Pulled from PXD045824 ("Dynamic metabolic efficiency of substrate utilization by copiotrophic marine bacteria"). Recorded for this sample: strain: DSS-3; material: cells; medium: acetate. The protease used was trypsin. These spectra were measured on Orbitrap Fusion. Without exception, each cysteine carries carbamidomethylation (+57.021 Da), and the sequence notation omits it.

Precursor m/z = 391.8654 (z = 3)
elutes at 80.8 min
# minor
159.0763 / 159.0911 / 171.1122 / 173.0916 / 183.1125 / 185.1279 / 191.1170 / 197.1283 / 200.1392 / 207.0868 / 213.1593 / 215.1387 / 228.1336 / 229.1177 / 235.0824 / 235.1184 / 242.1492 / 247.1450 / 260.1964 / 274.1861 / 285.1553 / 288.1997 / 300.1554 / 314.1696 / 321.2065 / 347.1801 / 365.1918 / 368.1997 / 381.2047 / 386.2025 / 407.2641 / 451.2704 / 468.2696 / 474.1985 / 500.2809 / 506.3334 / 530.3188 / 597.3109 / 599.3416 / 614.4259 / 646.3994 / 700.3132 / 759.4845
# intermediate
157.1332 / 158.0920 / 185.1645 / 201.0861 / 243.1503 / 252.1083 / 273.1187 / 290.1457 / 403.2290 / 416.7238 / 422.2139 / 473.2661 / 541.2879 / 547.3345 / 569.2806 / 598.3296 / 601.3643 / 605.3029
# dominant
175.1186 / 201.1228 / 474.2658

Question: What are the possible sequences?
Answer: HNIGFMALDR (secure, 99%)

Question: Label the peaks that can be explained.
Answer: 175.1186 y1; 474.2658 y4; 201.1228 int. LD-CO; 403.2290 y3; 569.2806 b5; 252.1083 b2; 422.2139 b4; 157.1332 int. AL-CO; 290.1457 y2; 541.2879 a5; 605.3029 y5; 158.0920 y1-NH3; 273.1187 y2-NH3; 185.1279 int. AL; 171.1122 int. IG; 365.1918 b3; 229.1177 int. LD; 228.1336 int. NI; 386.2025 y3-NH3; 200.1392 int. NI-CO; 347.1801 b3-H2O; 235.0824 b2-NH3; 285.1553 int. NIG; 300.1554 int. ALD

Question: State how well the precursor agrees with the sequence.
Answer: Against the calculated m/z of 391.8660, the error is -1.4 ppm.

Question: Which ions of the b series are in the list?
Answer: b2, b3, b4 and b5.

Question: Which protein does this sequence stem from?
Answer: Peptidyl-tRNA hydrolase (pth, Q5LV91, Ruegeria pomeroyi), residues 19 to 28.

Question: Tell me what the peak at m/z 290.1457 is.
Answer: That's y2 at m/z 290.1457, in other words the last 2 residues (DR), charge 1+.